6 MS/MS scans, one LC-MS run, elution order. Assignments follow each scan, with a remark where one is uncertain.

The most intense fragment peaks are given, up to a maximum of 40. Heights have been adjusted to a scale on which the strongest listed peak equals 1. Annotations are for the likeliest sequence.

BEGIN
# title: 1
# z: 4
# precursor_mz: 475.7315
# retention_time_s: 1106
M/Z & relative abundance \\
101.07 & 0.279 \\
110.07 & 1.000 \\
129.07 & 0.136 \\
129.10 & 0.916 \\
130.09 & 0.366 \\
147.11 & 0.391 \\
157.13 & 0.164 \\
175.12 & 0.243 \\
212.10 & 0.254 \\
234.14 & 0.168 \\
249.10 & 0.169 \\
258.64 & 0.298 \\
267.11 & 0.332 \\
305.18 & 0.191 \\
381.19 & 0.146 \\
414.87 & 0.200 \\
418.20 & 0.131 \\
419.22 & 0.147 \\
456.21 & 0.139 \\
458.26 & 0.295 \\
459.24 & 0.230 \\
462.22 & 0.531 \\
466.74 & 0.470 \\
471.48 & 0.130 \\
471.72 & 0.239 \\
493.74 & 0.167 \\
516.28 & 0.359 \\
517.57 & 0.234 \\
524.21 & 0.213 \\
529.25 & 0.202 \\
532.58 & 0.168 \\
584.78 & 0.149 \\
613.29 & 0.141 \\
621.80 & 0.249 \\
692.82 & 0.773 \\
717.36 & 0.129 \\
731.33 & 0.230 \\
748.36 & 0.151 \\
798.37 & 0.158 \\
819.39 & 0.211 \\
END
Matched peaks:
mz,ion
147.11,y1 +K
234.14,y2 +S
305.18,y3 +A
419.22,y4 +N
516.28,y5 +P
258.64,y5^2+
717.36,y13^2+
267.11,b2 +HE
692.82,b12^2+
462.22,b12^3+
798.37,b14^2+ +PN
532.58,b14^3+
129.10,y1-18
130.09,y1-17
613.29,y6-17
249.10,b2-18
471.48,parent-17^4+
212.10,int. NP
110.07,imm H
Match: HEEAPGH[Carbamidomethyl]RPTTNPNASK - very low, 20% / HEE[Carbamidomethyl]APGHRPTTNPNASK - very low, 10%
The fragments leave the site open.

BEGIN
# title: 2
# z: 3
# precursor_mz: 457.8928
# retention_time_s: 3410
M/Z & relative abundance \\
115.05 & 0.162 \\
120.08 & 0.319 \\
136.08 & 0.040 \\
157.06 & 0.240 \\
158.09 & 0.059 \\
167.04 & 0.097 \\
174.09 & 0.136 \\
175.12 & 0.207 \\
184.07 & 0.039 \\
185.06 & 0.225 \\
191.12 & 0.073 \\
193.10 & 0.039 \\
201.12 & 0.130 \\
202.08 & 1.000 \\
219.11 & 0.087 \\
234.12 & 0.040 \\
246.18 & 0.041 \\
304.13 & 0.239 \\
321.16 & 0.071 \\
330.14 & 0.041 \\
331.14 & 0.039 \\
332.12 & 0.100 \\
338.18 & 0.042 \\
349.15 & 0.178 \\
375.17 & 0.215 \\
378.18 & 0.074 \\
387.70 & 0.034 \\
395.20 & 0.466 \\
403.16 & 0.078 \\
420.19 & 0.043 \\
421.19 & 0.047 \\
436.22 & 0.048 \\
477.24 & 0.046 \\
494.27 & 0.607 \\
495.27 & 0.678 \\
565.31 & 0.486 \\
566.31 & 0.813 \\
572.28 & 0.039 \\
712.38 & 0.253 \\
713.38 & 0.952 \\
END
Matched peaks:
mz,ion
175.12,y1 +R
338.18,y2 +Y
387.70,y5^2+ +H[Carbamidomethyl]EL
436.22,y6^2+ +P
572.28,y9^2+ +ANS
158.09,y1-17
321.16,y2-17
201.12,a2
136.08,imm Y
Match: DIANSPH[Carbamidomethyl]ELYR - very low, 30% / DIANSPHE[Carbamidomethyl]LYR - very low, 10%
The fragments leave the site open.

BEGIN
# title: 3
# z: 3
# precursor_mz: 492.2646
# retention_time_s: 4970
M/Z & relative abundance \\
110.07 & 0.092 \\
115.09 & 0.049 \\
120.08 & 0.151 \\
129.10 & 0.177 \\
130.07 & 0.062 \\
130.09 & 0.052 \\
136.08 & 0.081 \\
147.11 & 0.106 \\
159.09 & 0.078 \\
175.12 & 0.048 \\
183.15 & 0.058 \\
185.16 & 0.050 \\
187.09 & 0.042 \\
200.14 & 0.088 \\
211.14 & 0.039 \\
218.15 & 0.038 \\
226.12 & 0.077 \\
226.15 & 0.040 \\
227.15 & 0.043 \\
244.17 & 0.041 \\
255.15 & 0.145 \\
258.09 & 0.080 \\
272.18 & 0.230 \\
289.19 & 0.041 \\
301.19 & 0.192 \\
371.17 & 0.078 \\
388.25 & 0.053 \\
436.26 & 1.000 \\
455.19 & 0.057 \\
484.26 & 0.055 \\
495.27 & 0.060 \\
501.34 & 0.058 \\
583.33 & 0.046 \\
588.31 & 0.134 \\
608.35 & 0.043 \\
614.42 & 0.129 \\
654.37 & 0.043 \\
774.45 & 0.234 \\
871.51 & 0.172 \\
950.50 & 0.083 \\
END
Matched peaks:
mz,ion
147.11,y1 +K
244.17,y2 +P
495.27,y4 +GH[Carbamidomethyl]
608.35,y5 +L
950.50,y8 +NDL
588.31,y10^2+ +PQ
129.10,y1-18
130.09,y1-17
226.15,y2-18
272.18,a2
455.19,int. PQND
110.07,imm H
159.09,imm W
Match: WLPQNDLLGH[Carbamidomethyl]PK - medium, 65% / WIPQNDLLGH[Carbamidomethyl]PK - very low, 5%
I/L variants: identical fragment masses.

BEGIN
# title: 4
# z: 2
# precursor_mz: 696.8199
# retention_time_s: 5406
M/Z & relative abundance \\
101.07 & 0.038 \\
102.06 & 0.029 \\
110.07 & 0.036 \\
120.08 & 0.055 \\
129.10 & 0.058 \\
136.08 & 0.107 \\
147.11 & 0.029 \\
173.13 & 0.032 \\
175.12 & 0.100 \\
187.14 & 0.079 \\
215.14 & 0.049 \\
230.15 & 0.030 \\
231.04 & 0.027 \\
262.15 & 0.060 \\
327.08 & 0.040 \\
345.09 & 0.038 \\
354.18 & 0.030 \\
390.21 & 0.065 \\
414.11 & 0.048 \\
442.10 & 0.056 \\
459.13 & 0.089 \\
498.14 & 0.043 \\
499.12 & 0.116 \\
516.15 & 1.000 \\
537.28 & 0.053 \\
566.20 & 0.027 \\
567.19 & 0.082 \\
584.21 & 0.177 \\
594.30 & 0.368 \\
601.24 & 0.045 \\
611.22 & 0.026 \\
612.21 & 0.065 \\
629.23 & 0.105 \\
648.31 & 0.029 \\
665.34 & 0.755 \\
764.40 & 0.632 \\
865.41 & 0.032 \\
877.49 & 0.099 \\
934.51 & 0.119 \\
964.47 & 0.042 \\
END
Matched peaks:
mz,ion
175.12,y1 +R
262.15,y2 +S
390.21,y3 +Q
537.28,y4 +F
594.30,y5 +G
665.34,y6 +A
764.40,y7 +V
877.49,y8 +L
934.51,y9 +G
231.04,b2 +C[Pyro-carbamidomethyl]S
345.09,b3 +N
459.13,b4 +N
516.15,b5 +G
629.23,b6 +L
648.31,y6-17
327.08,b3-18
442.10,b4-17
498.14,b5-18
499.12,b5-17
611.22,b6-18
612.21,b6-17
601.24,a6
101.07,imm Q
120.08,imm F
Match: C[Pyro-carbamidomethyl]SNNGLVAGFQSR - medium, 75%

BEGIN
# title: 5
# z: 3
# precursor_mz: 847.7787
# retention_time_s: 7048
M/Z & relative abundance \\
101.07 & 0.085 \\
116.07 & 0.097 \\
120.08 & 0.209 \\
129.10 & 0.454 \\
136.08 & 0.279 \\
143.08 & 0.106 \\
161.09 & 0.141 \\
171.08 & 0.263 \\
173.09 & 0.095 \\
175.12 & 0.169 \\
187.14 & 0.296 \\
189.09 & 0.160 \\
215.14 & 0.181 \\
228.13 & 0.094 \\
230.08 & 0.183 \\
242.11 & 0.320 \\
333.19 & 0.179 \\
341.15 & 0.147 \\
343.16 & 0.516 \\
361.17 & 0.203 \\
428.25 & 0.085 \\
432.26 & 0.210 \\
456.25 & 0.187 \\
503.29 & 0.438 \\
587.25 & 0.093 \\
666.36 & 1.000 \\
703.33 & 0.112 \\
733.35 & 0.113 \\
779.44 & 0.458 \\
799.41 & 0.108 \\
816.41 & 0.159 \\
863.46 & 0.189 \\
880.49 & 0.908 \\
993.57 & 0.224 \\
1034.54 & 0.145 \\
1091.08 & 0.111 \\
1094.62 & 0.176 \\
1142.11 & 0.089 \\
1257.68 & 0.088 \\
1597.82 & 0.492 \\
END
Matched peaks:
mz,ion
175.12,y1 +R
333.19,y3 +TG
432.26,y4 +V
503.29,y5 +A
666.36,y6 +Y
779.44,y7 +L
880.49,y8 +T
993.57,y9 +I
1094.62,y10 +T
1257.68,y11 +Y
1597.82,y15
863.46,y16^2+ +K
1034.54,y19^2+ +NN[Deamidated]I
1091.08,y20^2+ +I
189.09,b2 +ST
361.17,b4 +AT
703.33,b7 +INN[Deamidated]
816.41,b8 +I
171.08,b2-18
242.11,b3-18
343.16,b4-18
456.25,b5-18
161.09,a2
173.09,int. TA
187.14,int. TI-28
215.14,int. TI
228.13,int. IN
230.08,int. NN[Deamidated]
341.15,int. PGAD
136.08,imm Y
Match: STATINN[Deamidated]IKPGADYTITLYAVTGR - low, 55% / STATIN[Deamidated]NIKPGADYTITLYAVTGR - low, 45%
The fragments leave the site open.

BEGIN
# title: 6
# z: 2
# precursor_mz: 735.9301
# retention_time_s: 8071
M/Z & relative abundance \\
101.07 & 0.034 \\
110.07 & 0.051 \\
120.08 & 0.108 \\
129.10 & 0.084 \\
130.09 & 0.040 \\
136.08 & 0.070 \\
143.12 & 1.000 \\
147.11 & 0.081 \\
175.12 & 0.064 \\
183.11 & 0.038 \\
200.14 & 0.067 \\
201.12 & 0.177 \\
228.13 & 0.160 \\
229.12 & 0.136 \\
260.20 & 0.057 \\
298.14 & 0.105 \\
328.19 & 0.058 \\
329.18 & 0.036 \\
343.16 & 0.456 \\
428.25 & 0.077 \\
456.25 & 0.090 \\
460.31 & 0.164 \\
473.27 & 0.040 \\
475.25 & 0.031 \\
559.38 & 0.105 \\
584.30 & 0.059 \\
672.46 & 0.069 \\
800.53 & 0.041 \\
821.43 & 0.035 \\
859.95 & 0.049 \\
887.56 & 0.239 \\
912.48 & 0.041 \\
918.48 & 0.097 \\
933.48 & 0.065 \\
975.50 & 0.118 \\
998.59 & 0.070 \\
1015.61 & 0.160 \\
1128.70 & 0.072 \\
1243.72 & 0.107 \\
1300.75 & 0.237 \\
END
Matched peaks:
mz,ion
147.11,y1 +K
260.20,y2 +L
460.31,y4 +SL
559.38,y5 +V
672.46,y6 +I
800.53,y7 +Q
887.56,y8 +S
1015.61,y9 +Q
1128.70,y10 +L
1243.72,y11 +D
1300.75,y12 +G
228.13,b2 +[Carbamidomethyl]-IG
343.16,b3 +D
456.25,b4 +L
584.30,b5 +Q
912.48,b8 +SQI
129.10,y1-18
130.09,y1-17
998.59,y9-17
143.12,a1
200.14,a2
428.25,a4
183.11,int. SL-18
201.12,int. SL
229.12,int. DL
329.18,int. LQS
101.07,imm Q
Match: [Carbamidomethyl]-IGDLQSQIVSLLK - fairly high, 85%

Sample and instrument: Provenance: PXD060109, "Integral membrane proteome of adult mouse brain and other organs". The analysed material came from Mus musculus. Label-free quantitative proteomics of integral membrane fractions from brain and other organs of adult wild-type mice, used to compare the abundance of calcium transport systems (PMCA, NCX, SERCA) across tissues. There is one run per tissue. Sample conditions: genotype: wild type; material: bladder; extract: integral membrane fraction (carbonate-extracted); time: adult. For digestion, trypsin was used.